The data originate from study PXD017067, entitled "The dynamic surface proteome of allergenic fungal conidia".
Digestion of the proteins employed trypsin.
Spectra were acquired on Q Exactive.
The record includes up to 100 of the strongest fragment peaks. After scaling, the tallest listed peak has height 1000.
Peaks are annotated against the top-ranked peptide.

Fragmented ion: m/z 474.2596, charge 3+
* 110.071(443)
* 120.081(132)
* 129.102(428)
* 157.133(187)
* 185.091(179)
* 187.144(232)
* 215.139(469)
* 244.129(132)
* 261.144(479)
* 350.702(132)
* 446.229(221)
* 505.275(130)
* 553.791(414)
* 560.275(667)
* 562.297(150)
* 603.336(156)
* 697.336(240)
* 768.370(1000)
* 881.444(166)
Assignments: 446.229 y(4) | 560.275 y(5) | 697.336 y(6) | 768.370 y(7) | 881.444 y(8) | 505.275 y(9)²⁺ | 562.297 y(10)²⁺ | 185.091 b(2) | 553.791 y(10)-NH3²⁺ | 110.071 H immonium
First choice: (+42.01)-AAINKIAHNSPSR, 99%
Modifications: acetylation on the N-terminus
Elemental formula: C60H101N21O19
Error: -0.9 ppm
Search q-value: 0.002